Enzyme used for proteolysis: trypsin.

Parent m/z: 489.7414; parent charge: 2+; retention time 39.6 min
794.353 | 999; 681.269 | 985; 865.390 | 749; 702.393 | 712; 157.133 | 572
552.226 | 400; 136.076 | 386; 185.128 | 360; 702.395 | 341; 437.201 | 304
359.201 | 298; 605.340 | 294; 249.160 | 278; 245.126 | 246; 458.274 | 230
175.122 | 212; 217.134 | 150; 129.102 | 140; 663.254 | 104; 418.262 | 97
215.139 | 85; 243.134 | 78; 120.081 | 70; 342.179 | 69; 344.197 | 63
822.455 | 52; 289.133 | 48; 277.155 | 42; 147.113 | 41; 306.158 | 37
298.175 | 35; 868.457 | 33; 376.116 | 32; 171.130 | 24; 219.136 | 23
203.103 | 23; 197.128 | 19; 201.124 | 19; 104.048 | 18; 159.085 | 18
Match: LAIEDMMR
Match confidence: 99%
Modified residues: none; Mass error: +0.8 ppm; Intensity explained: 55%
Annotated peaks:
157.133,a2
185.128,b2
215.139,IE-CO internal
243.134,IE internal
289.133,y2-NH3
306.158,y2
376.116,EDM internal
437.201,y3
552.226,y4
663.254,y5-H2O
681.269,y5
794.353,y6
865.390,y7